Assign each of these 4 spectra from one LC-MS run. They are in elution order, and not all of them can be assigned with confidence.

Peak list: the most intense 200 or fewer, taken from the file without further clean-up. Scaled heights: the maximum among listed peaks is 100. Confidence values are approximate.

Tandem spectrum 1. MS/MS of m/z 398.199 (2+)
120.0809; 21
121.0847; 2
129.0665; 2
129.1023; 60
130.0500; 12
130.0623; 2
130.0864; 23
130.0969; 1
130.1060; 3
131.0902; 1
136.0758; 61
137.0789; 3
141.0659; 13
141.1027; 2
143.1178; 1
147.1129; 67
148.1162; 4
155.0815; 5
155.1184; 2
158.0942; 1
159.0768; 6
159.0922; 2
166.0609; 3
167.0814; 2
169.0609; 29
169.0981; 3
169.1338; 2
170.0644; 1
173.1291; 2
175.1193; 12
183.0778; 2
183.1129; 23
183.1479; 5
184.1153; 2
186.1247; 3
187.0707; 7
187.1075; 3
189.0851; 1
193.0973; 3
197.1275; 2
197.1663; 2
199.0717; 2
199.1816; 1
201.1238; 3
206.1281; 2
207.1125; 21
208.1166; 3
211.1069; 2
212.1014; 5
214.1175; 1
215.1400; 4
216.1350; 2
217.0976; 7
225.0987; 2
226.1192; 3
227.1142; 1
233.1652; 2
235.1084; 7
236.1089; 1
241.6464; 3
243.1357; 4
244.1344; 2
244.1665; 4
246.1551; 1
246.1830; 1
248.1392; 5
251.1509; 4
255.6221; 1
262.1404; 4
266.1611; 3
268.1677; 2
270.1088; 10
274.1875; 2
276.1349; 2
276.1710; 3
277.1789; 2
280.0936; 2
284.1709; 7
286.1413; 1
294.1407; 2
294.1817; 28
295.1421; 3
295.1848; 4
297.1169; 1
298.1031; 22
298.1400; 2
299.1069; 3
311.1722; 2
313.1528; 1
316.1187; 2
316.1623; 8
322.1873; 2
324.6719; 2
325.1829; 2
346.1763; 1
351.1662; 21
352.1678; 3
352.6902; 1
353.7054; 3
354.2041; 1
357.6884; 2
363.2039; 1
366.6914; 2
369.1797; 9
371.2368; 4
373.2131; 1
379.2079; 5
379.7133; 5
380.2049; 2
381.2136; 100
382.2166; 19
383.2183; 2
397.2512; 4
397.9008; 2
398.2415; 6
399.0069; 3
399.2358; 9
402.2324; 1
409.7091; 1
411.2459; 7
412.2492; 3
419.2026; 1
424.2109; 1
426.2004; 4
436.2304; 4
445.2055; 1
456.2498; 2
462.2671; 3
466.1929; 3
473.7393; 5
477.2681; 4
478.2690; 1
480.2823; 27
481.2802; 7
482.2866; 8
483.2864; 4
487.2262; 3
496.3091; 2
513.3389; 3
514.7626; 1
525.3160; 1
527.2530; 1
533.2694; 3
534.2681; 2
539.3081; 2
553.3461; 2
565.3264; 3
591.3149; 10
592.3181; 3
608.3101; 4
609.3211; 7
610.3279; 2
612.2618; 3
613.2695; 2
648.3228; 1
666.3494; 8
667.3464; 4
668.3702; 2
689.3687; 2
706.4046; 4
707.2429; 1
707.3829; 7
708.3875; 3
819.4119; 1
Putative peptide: EGEVSFK (confidence 99%)
Neutral mass: 794.383 Da
Matched peaks: 120.0809 Imm-F, 121.0847 Imm-F 13C, 129.1023 y1-H2O, 130.0864 y1-NH3, 131.0902 y1-NH3 13C, 147.1129 y1, 148.1162 y1 13C, 159.0768 a2, 169.0609 b2-H2O, 169.0981 internal VS-H2O, 170.0644 b2-H2O 13C, 187.0707 b2, 187.1075 internal VS, 207.1125 internal SF-CO, 208.1166 internal SF-CO 13C, 217.0976 internal SF-H2O, 235.1084 internal SF, 236.1089 internal SF 13C, 276.1710 y2-H2O, 286.1413 internal GEV, 294.1817 y2, 295.1848 y2 13C, 298.1031 b3-H2O, 299.1069 b3-H2O 13C, 316.1187 b3, 324.6719 y6-H2O(2+), 363.2039 y3-H2O, 381.2136 y3, 382.2166 y3 13C, 383.2183 y3 13C2, 462.2671 y4-H2O, 480.2823 y4, 591.3149 y5-H2O, 592.3181 y5-H2O 13C, 609.3211 y5, 610.3279 y5 13C, 666.3494 y6

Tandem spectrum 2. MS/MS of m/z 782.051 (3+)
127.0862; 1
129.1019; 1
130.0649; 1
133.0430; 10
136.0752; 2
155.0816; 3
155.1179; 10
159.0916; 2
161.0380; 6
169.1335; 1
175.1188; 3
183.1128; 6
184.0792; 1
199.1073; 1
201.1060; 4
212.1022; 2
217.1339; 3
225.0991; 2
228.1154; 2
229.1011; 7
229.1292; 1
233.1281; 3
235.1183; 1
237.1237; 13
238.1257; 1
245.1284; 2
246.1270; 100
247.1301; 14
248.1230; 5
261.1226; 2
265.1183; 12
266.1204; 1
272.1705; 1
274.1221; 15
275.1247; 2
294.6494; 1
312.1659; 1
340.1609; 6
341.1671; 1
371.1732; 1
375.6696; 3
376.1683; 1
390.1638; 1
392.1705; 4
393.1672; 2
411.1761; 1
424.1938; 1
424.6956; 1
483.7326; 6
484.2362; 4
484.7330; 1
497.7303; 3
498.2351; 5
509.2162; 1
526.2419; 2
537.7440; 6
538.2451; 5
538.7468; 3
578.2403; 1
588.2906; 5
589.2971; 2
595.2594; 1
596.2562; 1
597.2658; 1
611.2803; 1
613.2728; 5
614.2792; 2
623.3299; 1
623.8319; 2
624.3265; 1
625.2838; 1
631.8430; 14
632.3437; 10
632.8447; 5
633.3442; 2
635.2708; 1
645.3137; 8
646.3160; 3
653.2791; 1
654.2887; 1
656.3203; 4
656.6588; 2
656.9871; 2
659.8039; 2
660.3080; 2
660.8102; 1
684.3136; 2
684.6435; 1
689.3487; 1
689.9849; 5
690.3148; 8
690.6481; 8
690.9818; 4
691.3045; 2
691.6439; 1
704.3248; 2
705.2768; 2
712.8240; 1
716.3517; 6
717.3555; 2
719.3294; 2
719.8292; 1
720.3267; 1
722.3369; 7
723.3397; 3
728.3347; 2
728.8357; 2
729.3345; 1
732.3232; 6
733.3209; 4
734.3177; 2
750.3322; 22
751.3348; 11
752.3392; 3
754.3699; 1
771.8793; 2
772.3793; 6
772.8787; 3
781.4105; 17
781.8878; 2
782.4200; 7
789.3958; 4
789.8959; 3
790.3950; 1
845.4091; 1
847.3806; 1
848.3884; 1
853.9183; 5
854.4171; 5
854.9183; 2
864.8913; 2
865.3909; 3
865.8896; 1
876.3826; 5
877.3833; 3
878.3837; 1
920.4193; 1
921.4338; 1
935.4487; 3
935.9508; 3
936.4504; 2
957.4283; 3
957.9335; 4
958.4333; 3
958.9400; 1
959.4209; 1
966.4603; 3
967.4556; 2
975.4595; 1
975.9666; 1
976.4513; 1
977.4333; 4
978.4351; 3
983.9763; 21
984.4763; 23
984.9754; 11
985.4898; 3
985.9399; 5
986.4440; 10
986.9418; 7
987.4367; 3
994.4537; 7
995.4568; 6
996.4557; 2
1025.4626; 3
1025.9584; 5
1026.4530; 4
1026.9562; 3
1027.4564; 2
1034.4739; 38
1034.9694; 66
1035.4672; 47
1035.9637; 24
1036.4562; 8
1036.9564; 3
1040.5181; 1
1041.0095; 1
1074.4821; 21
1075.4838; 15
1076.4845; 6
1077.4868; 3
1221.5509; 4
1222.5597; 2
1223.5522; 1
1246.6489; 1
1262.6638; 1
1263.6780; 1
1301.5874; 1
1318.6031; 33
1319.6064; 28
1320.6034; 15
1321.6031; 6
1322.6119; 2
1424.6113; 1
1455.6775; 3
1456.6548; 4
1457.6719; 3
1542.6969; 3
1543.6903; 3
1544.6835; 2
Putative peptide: TYIPYEAEDPVEC[Carbamidomethyl]LHVRPR (confidence 90%)
Neutral mass: 2343.131 Da
Matched peaks: 133.0430 Imm-C(cam), 136.0752 Imm-Y, 175.1188 y1, 237.1237 a2, 238.1257 a2 13C, 265.1183 b2, 266.1204 b2 13C, 272.1705 y2, 623.3299 y10-NH3(2+), 631.8430 y10(2+), 632.3437 y10(2+) 13C, 632.8447 y10(2+) 13C2, 633.3442 y10(2+) 13C3, 656.3203 y16(3+), 656.6588 y16(3+) 13C, 656.9871 y16(3+) 13C2, 789.3958 y13(2+), 789.8959 y13(2+) 13C, 790.3950 y13(2+) 13C2, 845.4091 y14-NH3(2+), 853.9183 y14(2+), 854.4171 y14(2+) 13C, 854.9183 y14(2+) 13C2, 935.4487 y15(2+), 935.9508 y15(2+) 13C, 936.4504 y15(2+) 13C2, 975.4595 y16-NH3(2+), 975.9666 y16-NH3(2+) 13C, 983.9763 y16(2+), 984.4763 y16(2+) 13C, 984.9754 y16(2+) 13C2, 1040.5181 y17(2+)

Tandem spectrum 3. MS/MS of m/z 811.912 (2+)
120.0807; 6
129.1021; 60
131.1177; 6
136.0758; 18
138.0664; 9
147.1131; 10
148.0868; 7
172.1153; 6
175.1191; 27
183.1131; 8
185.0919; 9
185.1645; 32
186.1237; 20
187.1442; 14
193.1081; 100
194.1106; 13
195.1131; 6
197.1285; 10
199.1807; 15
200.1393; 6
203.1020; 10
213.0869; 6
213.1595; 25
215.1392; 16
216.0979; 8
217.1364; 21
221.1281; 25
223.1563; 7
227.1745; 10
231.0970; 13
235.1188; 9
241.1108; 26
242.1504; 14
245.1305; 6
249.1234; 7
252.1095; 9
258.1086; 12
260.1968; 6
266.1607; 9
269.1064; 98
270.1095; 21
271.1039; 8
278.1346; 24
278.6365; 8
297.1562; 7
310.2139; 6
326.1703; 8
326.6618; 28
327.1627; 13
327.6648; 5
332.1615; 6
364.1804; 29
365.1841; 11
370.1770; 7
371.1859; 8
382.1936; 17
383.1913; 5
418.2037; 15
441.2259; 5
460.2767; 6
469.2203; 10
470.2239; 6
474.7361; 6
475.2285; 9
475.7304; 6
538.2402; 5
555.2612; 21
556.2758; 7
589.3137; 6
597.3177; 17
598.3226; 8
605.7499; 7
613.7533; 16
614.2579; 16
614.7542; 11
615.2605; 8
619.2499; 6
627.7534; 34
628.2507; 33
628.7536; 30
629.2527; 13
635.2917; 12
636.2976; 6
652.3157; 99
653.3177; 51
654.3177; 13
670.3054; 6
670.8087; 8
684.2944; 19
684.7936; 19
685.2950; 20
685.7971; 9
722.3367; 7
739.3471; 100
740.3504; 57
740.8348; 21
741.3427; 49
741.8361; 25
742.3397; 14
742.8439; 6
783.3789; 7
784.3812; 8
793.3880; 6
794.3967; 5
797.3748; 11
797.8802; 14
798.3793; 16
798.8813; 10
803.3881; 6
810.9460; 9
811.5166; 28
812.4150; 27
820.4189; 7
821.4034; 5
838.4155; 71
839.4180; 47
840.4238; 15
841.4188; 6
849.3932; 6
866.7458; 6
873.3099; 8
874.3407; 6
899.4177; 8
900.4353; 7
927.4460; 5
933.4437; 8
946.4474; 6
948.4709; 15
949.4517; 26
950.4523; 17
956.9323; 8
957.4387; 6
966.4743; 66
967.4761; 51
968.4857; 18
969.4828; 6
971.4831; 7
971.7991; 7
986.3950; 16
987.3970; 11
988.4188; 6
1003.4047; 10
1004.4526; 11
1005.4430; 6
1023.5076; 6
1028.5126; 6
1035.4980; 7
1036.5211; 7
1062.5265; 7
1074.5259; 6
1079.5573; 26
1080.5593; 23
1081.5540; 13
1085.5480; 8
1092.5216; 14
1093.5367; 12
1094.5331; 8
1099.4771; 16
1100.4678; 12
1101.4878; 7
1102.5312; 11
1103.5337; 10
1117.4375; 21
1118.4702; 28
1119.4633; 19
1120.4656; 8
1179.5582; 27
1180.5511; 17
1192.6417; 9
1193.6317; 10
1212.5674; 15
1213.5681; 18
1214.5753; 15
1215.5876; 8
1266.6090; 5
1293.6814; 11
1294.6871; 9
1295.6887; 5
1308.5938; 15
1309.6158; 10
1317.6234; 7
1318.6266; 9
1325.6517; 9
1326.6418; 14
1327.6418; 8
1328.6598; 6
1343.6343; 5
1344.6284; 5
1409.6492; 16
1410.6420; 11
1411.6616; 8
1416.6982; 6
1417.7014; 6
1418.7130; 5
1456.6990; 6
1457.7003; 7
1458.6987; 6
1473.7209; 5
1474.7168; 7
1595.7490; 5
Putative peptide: VLTESGSEMVEAELK selected as M+1 (confidence 80%)
Neutral mass: 1621.809 Da (M+1 peak)
Matched peaks: 129.1021 y1-H2O, 147.1131 y1, 185.1645 a2, 213.1595 b2, 260.1968 y2, 460.2767 y4, 474.7361 y8(2+), 589.3137 y5, 803.3881 b8, 948.4709 y8, 1035.4980 y9, 1074.5259 y10-H2O, 1092.5216 y10, 1179.5582 y11, 1180.5511 y11 13C, 1308.5938 y12, 1409.6492 y13, 1410.6420 y13 13C, 1457.7003 b14-H2O, 1458.6987 b14-H2O 13C

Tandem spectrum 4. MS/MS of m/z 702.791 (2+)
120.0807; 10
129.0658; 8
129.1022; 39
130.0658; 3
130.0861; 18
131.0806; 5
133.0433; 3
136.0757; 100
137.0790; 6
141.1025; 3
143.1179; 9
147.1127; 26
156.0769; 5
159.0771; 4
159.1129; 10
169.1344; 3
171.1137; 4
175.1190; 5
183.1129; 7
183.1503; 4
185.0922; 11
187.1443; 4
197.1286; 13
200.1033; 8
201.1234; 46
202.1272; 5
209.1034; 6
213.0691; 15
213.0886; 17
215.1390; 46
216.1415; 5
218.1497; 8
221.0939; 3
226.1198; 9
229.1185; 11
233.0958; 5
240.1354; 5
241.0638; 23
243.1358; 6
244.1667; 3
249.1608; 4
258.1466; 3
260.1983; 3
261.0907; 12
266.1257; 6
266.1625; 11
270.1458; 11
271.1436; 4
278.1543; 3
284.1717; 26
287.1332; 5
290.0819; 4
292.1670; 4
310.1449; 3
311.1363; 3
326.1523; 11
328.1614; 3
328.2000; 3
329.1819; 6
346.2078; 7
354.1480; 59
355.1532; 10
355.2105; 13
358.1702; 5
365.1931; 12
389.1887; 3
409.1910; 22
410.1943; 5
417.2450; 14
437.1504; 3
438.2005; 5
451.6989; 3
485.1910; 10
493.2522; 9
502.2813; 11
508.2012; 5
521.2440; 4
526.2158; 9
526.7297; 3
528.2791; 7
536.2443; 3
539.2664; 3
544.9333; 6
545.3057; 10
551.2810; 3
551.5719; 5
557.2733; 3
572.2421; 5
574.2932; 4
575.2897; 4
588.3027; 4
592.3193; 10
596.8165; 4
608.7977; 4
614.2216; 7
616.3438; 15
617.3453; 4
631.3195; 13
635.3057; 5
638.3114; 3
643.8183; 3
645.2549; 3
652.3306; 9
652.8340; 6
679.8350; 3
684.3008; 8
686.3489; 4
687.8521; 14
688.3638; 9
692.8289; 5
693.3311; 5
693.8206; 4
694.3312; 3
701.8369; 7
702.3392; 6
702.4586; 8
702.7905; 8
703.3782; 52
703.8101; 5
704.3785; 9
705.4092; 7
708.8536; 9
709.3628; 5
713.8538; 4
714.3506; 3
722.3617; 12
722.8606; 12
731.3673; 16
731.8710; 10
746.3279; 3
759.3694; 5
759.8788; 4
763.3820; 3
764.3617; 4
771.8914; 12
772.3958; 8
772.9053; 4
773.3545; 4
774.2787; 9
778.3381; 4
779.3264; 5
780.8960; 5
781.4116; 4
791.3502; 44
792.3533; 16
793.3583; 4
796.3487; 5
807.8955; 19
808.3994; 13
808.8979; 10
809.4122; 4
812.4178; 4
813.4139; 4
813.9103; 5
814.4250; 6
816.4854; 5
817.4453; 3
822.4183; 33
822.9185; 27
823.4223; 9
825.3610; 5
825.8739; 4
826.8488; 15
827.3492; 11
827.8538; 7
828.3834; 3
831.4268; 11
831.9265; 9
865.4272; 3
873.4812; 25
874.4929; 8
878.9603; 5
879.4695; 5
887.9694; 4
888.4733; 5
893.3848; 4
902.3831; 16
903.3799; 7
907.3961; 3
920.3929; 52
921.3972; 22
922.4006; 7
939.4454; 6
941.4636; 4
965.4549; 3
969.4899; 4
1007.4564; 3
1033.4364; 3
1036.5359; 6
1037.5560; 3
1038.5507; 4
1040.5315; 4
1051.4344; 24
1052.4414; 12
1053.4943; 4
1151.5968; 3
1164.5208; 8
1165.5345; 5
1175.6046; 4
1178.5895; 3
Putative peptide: C[Pyro-carbamidomethyl]PLMEC[Carbamidomethyl]EFAHK (confidence 75%)
Neutral mass: 1403.567 Da
Matched peaks: 120.0807 Imm-F, 129.1022 y1-H2O, 130.0861 y1-NH3, 133.0433 Imm-C(cam), 147.1127 y1, 213.0691 a2, 241.0638 b2, 266.1625 y2-H2O, 284.1717 y2, 326.1523 a3, 354.1480 b3, 355.1532 b3 13C, 355.2105 y3, 437.1504 internal C[Carbamidomethyl]EF, 451.6989 y7-H2O(2+), 485.1910 b4, 502.2813 y4, 526.2158 y8(2+), 631.3195 y5, 702.7905 parent(2+), 791.3502 y6, 792.3533 y6 13C, 793.3583 y6 13C2, 902.3831 y7-H2O, 903.3799 y7-H2O 13C, 920.3929 y7, 921.3972 y7 13C, 922.4006 y7 13C2, 1051.4344 y8, 1052.4414 y8 13C, 1164.5208 y9

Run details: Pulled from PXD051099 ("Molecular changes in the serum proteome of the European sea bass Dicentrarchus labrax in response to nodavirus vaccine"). The material is from Dicentrarchus labrax. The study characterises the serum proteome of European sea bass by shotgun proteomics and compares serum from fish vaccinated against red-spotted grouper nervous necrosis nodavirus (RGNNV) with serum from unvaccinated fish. Serum proteins run briefly into SDS-PAGE, excised as a single band, trypsin digested; peptides separated by reverse-phase nanoLC (Vanquish Neo) and analysed label-free on an Orbitrap Exploris 480. Experimental condition: material: blood serum. The protease used was trypsin. Run on Orbitrap Exploris 480.